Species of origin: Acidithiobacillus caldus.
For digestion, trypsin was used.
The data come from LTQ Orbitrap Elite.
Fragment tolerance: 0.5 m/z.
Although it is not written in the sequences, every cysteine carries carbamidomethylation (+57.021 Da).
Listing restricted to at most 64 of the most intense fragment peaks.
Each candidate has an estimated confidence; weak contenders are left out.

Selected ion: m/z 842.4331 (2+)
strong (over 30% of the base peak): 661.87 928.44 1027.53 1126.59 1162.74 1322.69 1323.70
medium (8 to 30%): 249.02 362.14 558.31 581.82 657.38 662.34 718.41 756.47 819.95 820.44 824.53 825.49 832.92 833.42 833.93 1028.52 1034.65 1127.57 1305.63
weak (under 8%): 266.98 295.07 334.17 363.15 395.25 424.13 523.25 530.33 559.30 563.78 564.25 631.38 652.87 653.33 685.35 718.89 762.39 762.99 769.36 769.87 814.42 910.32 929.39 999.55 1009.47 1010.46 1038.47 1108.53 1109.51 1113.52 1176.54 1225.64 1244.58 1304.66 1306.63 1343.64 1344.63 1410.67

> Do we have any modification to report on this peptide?
Yes, report cyclisation to pyroglutamate on the N-terminus.

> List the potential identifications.
[Gln->pyro-Glu]-QHIPVVVNENMVGHK
Estimated confidence: 99%

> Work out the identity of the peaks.
b_2+ at 249.02, a_3+ at 334.17, b_3+ at 362.14, b_3+ M+1 at 363.15, a_5+ at 530.33, b_5+ at 558.31, b_5+ M+1 at 559.30, y_10++ at 563.78, y_12-H2O++ at 652.87, b_6+ at 657.38, y_12++ at 661.87, y_6+ at 685.35, y_13++ at 718.41, b_7+ at 756.47, y_7+ at 814.42, prec-H2O++ at 833.42, y_8+ at 928.44, y_8+ M+1 at 929.39, b_9+ at 999.55, y_9-H2O+ at 1009.47, y_9+ at 1027.53, y_9+ M+1 at 1028.52, y_10-H2O+ at 1108.53, y_10-NH3+ at 1109.51, b_10+ at 1113.52, y_10+ at 1126.59, y_10+ M+1 at 1127.57, y_11+ at 1225.64, b_11+ at 1244.58, y_12-H2O+ at 1304.66, y_12-NH3+ at 1305.63, y_12-NH3+ M+1 at 1306.63, y_12+ at 1322.69, y_12+ M+1 at 1323.70, b_12+ at 1343.64, b_12+ M+1 at 1344.63

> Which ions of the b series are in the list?
b2, b3, b5, b6, b7, b9, b10, b11 and b12.

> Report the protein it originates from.
Small ribosomal subunit protein uS19 (rpsS, A0A1E7YTS2), residues 56 to 70.

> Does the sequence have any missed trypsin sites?
Count: 0.

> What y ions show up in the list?
y6, y7, y8, y9, y10, y11, y12 and y13.